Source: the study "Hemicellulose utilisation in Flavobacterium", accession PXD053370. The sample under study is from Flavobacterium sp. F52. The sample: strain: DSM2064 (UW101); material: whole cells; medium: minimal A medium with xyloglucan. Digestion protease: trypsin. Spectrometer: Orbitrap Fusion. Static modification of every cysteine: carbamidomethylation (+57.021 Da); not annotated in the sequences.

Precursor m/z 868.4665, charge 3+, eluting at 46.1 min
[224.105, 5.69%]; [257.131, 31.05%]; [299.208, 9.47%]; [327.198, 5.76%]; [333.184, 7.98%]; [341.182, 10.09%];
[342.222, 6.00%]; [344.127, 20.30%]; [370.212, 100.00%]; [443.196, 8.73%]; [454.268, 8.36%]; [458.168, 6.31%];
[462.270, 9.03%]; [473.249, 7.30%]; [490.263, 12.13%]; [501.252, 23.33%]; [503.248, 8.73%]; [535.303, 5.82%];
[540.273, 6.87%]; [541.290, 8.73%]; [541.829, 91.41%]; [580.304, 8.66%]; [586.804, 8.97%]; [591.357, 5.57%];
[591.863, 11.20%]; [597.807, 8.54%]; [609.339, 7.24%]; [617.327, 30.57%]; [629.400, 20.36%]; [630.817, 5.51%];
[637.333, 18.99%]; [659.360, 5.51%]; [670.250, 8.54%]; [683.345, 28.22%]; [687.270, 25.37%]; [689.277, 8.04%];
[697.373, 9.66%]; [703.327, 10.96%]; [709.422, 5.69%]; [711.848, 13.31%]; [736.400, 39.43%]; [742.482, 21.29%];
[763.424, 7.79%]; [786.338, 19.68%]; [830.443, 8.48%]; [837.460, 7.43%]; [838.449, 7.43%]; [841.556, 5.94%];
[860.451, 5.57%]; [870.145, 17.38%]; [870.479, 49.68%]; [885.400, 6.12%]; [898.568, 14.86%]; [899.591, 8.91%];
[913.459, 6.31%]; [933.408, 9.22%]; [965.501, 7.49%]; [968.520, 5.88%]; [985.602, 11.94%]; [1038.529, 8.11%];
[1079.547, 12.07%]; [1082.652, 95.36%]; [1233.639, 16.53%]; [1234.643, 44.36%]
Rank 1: GVGIYFVTQNPMDVPSGVLAQLGLK
Certainty: leaning, 70%
Other possibilities: GVGLYFVTQNPMDVPSGVLAQLGLK (doubtful, 25%)
These differ only by I and L, which have the same mass.
Identified fragments, assuming the first: 629.400 = y6, 742.482 = y7 +L, 841.556 = y8 +V, 898.568 = y9 +G, 985.602 = y10 +S, 1082.652 = y11 +P, 541.829 = y11²⁺, 591.357 = y12²⁺ +V, 327.198 = b4, 490.263 = b5 +Y, 637.333 = b6 +F, 736.400 = b7 +V, 965.501 = b9 +TQ, 1079.547 = b10 +N, 299.208 = y3-H2O, 462.270 = a5, 609.339 = a6, 341.182 = internal VPSG, 344.127 = internal PMD, 443.196 = internal PMDV, 454.268 = internal PSGVL, 458.168 = internal NPMD